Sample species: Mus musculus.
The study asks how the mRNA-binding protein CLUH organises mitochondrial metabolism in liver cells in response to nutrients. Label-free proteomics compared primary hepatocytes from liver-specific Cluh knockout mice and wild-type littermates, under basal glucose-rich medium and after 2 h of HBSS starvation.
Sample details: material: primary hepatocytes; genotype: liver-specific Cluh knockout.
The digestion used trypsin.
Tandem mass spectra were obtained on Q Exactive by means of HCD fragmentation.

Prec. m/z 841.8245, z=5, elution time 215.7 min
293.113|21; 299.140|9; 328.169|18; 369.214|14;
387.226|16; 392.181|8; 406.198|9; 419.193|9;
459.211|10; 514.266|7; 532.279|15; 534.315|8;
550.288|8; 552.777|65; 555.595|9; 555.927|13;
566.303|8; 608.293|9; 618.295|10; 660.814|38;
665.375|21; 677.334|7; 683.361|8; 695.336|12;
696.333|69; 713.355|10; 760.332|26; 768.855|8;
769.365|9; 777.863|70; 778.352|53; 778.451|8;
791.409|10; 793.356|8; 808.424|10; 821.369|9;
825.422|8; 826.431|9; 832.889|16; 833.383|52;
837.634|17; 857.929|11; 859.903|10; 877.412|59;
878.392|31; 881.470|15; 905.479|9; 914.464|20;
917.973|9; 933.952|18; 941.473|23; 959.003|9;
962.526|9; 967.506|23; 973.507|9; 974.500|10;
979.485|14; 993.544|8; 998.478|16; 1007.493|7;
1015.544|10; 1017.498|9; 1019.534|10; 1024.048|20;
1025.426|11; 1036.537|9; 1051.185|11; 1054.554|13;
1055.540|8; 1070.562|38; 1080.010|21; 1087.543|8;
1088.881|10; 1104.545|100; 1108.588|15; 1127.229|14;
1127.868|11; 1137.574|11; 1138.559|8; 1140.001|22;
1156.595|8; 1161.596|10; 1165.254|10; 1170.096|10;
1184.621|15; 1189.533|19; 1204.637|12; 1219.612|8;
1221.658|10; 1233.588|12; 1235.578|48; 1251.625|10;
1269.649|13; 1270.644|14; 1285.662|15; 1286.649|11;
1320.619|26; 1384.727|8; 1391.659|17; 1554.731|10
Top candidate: TALTYYLDITNPPRTNVLYELAQYASEPSEQEHLHK
How sure: near certain
Lower-ranked matches: none
Modified residues: none | Share of listed intensity explained: 61% | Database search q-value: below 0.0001 | Protein: NADPH--cytochrome P450 reductase (Por, P37040) | Neutral mass: 4204.086 Da
Interpreted peaks: 1104.545 -> y(9), 777.863 -> y(13)²⁺, 696.333 -> y(12)²⁺, 552.777 -> y(9)²⁺, 877.412 -> y(15)²⁺, 833.383 -> y(14)-NH3²⁺, 660.814 -> y(11)²⁺, 1320.619 -> y(11), 967.506 -> b(17)²⁺, 941.473 -> b(8), 293.113 -> int(YE), 1080.010 -> y(18)²⁺, 665.375 -> int(PPRTNV), 1024.048 -> b(18)²⁺, 933.952 -> y(16)²⁺, 1391.659 -> y(12), 387.226 -> b(4), 832.889 -> y(14)-H2O²⁺, 998.478 -> y(17)²⁺, 532.279 -> b(5)-H2O, 369.214 -> b(4)-H2O, 979.485 -> y(25)³⁺, 1127.229 -> y(29)³⁺, 1270.644 -> b(11) isotope, 1269.649 -> b(11), 1054.554 -> b(9), 695.336 -> b(6)-H2O, 1233.588 -> y(10), 1137.574 -> b(10)-H2O, 1051.185 -> y(27)³⁺, 1015.544 -> b(18)-NH3²⁺, 1170.096 -> b(20)²⁺, 808.424 -> b(7)-H2O, 1554.731 -> y(13), 713.355 -> b(6), 1161.596 -> b(20)-NH3²⁺, 1251.625 -> b(11)-H2O, 791.409 -> y(6), 1088.881 -> y(28)³⁺, 959.003 -> b(17)-NH3²⁺, 917.973 -> b(16)²⁺, 826.431 -> b(7), 608.293 -> y(10)-H2O²⁺, 1036.537 -> b(9)-H2O, 406.198 -> int(LYE), 1017.498 -> y(26)³⁺, 534.315 -> y(4), 392.181 -> int(YLD), 768.855 -> y(13)-H2O²⁺, 550.288 -> b(5), 566.303 -> int(PPRTN), 1007.493 -> y(8)